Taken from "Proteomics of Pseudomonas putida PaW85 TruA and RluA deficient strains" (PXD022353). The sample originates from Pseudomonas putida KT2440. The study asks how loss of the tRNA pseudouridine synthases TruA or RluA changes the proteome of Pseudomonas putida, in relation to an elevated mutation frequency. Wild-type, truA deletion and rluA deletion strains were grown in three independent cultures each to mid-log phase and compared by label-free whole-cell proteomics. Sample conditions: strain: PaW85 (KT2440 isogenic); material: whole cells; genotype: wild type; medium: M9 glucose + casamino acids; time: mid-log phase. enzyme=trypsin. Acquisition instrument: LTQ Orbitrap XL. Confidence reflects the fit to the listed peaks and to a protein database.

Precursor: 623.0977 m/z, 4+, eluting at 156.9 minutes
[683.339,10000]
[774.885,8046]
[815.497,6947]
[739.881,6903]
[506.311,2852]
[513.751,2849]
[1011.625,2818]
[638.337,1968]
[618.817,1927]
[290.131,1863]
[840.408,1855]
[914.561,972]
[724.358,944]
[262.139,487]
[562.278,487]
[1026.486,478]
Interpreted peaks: 815.497 is y(7) | 914.561 is y(8) +V | 1011.625 is y(9) +P | 506.311 is y(9)^2 | 1026.486 is b(9) | 513.751 is b(9)^2 | 562.278 is b(10)^2 +P | 618.817 is b(11)^2 +I | 683.339 is b(12)^2 +E | 739.881 is b(13)^2 +L
Putative peptide: GKDESRPQQPIELPVTNNLILK
Match confidence: very likely, 90%
Formula: C109H185N31O35
Error: -1.3 ppm
Cleavages seen: 7 of 21
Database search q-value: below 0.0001
Source protein: DUF1456 family protein (PP_1190, Q88NL7)
Residues: 70-91
Precursor neutral mass: 2488.362 Da